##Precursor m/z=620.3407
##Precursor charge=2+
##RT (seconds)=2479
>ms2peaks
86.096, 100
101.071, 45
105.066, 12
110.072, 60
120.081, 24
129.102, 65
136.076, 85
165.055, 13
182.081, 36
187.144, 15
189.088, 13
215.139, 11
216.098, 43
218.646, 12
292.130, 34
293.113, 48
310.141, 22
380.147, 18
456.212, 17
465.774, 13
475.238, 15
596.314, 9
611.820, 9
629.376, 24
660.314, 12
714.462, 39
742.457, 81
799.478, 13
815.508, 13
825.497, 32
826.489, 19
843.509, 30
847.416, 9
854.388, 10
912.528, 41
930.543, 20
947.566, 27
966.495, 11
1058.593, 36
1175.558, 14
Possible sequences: {"KSRSGLITSQY": "99%"}
Mods: none | Formula: C53H90N16O18 | Precursor mass error: +4.0 ppm | Intensity explained: 71%
Annotated peaks:
  86.096 immonium L/I
  101.071 immonium Q
  136.076 immonium Y
  182.081 y1
  187.144 internal IT-CO
  189.088 internal TS
  215.139 internal IT
  216.098 internal SQ
  292.130 y2-H2O
  293.113 y2-NH3
  310.141 y2
  380.147 y3-NH3
  465.774 b9²⁺
  629.376 b6
  714.462 a7
  742.457 b7
  815.508 a8
  825.497 b8-H2O
  826.489 b8-NH3
  843.509 b8
  912.528 b9-H2O
  930.543 b9
  1058.593 b10

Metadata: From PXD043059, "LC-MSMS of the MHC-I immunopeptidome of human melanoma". The sample originates from Homo sapiens. Recorded for this sample: extract: MHC class I immunoprecipitated peptides. Enzyme: none (no digestion step). Tandem mass spectra were obtained on orbitrap.